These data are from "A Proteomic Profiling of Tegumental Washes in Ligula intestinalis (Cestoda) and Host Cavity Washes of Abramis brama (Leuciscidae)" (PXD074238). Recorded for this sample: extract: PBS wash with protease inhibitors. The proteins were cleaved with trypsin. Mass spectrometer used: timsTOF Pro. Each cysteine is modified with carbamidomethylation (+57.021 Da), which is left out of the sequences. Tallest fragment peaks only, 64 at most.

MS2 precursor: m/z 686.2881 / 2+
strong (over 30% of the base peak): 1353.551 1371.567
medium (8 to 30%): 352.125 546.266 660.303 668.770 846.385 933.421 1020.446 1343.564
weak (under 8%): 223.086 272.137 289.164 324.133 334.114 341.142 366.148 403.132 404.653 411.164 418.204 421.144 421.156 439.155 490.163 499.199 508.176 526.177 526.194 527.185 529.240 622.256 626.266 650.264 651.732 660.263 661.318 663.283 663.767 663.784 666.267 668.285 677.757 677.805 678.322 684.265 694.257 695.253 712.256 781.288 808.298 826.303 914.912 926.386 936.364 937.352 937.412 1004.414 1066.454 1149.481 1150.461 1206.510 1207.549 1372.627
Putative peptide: (+27.99)-HGESSWNQENR
Conf.: probable
Elemental formula: C55H78N20O22 | Theoretical neutral mass: 1370.5600 Da | Error: +1.2 ppm | Share of listed intensity explained: 59% | Bonds covered: 9 of 10 | Observed mass: 1370.562 Da
Fragment ions: y2+ +NR (289.164); y3+ +E (418.204); y4+ +Q (546.266); y5+ +N (660.303); y6+ +W (846.385); y7+ +S (933.421); y8+ +S (1020.446); y9+ +E (1149.481); y10+ +G (1206.510); b2+ +(+27.99)-HG (223.086); b3+ +E (352.125); b4+ +S (439.155); b5+ +S (526.194); b6+ +W (712.256); b7+ +N (826.303); y2-NH3+ (272.137); y4-NH3+ (529.240); b3-H2O+ (334.114); b4-H2O+ (421.144); b5-H2O+ (508.176); b6-H2O+ (694.257); b7-H2O+ (808.298); b7-H2O++ (404.653); b8-H2O+ (936.364); b8-NH3+ (937.352); a3+ (324.133); a4+ (411.164); precursor+ (1371.567)